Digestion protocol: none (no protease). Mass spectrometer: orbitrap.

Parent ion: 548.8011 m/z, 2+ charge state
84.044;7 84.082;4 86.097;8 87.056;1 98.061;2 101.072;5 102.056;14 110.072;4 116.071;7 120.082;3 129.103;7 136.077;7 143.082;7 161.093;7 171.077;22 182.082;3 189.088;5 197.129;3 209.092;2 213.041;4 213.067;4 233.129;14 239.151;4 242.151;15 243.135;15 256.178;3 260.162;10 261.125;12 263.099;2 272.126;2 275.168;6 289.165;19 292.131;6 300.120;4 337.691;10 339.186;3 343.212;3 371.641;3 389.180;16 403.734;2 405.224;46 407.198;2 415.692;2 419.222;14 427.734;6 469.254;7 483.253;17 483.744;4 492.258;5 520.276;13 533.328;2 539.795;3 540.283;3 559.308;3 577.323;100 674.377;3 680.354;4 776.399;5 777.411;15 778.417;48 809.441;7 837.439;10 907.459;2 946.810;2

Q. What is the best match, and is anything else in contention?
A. VRSPHPYQL
Assignment confidence: 99%

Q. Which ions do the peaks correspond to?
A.
  577.323 b5
  289.165 b5++
  483.253 b8++
  243.135 y2-NH3
  242.151 y2-H2O
  419.222 b7++
  233.129 int. PY-CO
  520.276 y4
  261.125 int. PY
  260.162 y2
  337.691 b6++
  837.439 b7
  86.097 imm L/I
  136.077 imm Y
  84.044 imm Q-NH3
  809.441 a7
  292.131 int. YQ
  101.072 imm Q
  110.072 imm H
  239.151 b2-NH3
  540.283 prec-NH3++
  256.178 b2
  343.212 b3
  559.308 b5-H2O
  674.377 b6
  539.795 prec-H2O++

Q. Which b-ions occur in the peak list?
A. b2, b3, b5, b6, b7 and b8.

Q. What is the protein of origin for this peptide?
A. Tripeptidyl-peptidase 1 (TPP1, O14773), residues 151 to 159.